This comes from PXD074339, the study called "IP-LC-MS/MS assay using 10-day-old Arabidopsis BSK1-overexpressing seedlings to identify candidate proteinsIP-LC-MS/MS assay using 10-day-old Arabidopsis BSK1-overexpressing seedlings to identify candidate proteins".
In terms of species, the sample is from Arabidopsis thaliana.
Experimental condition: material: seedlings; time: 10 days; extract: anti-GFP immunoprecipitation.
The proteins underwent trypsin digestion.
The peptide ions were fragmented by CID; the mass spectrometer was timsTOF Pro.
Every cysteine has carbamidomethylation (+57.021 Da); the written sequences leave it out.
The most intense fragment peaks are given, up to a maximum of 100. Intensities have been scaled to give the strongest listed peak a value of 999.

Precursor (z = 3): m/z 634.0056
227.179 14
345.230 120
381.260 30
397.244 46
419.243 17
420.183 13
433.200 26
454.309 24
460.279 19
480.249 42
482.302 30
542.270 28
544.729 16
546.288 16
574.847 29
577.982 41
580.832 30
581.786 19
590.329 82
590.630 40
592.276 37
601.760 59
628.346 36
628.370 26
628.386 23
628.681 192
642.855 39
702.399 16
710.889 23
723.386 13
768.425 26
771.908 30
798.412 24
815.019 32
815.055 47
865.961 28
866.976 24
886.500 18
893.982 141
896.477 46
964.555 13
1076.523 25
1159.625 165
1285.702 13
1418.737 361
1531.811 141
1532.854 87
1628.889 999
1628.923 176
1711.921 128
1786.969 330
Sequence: IGTPICVPGREFIDIGR [highly likely, 85%]
Theoretical neutral mass: 1899.0037 Da
Precursor error: -4.6 ppm
Backbone bonds with an ion: 6 of 16
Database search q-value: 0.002
Observed mass: 1898.995 Da
Stretches of unproven order: G2-T3, C6-V7, P8-D14, I15-R17
Explained peaks: {"345.230": "y3", "1159.625": "y10", "1418.737": "y12", "1531.811": "y13", "1628.889": "y14", "1786.969": "y16", "893.982": "y16 2+", "482.302": "b5", "702.399": "y6-H2O", "1711.921": "y15-H2O", "723.386": "b7-H2O", "454.309": "a5", "628.346": "precursor-NH3 3+"}